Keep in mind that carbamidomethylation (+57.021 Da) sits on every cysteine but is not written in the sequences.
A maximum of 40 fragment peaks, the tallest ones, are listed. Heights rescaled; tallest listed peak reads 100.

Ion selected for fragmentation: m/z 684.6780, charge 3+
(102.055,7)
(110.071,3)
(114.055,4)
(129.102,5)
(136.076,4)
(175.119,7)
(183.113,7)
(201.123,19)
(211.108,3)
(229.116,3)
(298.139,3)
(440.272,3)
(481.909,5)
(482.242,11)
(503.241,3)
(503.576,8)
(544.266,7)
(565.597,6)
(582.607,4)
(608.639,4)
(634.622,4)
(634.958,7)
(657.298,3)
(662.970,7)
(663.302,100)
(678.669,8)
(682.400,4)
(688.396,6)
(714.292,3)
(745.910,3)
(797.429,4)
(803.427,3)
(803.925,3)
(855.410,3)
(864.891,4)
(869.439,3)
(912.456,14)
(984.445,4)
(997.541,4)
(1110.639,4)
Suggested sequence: EVSMDDHKLSLDELHRK (confidence 0.99)
Formula: C86H142N26O30S | Monoisotopic mass: 2051.0106 Da | Error: +0.8 ppm | Share of listed intensity explained: 34% | Bond coverage: 9 of 16 | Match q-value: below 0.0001 | From protein: Sodium/potassium-transporting ATPase subunit alpha-1 (Atp1a1, Q8VDN2) | Protein's organism: Mus musculus | Observed mass: 2051.012 Da
Fragment matches: 102.055 is a1, 110.071 is Imm-H, 129.102 is y1-H2O, 201.123 is a2, 211.108 is b2-H2O, 229.116 is b2, 298.139 is b3-H2O, 440.272 is y3, 608.639 is y15 3+, 678.669 is precursor-H2O 3+, 682.400 is y5, 688.396 is y11 2+, 745.910 is y12 2+, 797.429 is y6, 803.427 is y13 2+, 803.925 is y13 2+ 13C, 912.456 is y15 2+, 997.541 is y8, 1110.639 is y9

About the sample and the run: Derived from Mus musculus. Experimental condition: genotype: wild type; material: forebrain; extract: integral membrane fraction (carbonate-extracted); time: adult. Proteolysis was carried out with trypsin.